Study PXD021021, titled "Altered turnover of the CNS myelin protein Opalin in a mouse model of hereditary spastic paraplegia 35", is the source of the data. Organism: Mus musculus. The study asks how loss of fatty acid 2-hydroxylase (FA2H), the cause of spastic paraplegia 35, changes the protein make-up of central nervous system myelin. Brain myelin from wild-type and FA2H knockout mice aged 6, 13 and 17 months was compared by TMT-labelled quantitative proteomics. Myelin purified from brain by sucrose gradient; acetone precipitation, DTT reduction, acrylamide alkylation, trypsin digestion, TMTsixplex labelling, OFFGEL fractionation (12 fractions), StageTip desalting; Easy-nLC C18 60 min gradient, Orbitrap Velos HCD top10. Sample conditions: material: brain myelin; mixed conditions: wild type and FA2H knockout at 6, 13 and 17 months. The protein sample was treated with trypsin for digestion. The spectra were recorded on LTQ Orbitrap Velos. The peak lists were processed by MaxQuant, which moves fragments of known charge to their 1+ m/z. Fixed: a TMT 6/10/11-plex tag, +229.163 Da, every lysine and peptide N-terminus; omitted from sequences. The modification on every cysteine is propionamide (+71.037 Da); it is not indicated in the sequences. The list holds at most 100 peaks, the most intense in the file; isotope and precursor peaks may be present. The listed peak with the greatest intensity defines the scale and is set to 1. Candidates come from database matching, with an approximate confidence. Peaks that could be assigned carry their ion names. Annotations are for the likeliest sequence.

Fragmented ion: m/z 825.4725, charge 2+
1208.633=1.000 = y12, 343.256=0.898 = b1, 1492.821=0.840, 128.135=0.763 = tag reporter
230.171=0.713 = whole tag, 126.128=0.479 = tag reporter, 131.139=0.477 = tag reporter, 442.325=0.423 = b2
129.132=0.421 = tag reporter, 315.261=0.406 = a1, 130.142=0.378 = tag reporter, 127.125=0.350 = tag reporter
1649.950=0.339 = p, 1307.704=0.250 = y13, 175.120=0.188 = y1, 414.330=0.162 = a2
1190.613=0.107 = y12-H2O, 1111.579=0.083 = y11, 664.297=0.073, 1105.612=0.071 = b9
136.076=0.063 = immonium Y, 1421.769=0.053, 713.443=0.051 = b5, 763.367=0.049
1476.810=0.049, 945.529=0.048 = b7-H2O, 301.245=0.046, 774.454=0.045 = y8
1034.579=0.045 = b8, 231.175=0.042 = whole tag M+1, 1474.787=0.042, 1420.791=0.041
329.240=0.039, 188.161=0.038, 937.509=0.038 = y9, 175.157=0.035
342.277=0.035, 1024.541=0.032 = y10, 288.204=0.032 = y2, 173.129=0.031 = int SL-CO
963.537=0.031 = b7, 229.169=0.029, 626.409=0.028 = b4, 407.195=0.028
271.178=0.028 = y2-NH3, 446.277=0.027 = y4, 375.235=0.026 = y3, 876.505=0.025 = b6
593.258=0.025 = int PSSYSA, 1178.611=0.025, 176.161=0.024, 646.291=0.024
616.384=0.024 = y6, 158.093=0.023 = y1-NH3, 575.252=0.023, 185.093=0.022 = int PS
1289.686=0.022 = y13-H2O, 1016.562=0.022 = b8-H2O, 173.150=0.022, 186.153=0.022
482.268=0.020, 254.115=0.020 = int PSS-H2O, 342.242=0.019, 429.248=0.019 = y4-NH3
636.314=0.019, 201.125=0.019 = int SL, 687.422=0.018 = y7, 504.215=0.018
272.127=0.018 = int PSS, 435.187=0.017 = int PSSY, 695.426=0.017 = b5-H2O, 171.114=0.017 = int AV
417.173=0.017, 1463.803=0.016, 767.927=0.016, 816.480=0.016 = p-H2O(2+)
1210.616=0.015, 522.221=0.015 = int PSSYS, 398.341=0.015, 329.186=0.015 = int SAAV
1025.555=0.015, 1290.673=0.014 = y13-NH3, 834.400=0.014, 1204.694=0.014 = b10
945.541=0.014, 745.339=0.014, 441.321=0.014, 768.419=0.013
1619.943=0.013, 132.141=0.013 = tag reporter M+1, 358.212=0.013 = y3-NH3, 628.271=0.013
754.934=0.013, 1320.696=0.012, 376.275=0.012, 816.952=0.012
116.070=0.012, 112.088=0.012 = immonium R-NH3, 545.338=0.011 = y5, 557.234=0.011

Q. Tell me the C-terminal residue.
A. The residue is arginine (R).

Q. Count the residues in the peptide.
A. 14 amino acid residues.

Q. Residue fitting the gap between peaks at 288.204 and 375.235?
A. The observed gap, 87.031, agrees with the residue mass of serine (S), 87.032.

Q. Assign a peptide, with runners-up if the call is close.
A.
#1 LVPSSYSAAVASLR (99%)

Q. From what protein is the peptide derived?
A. Calcium-transporting ATPase (Atp2b4, E9Q828), residues 1132 to 1145.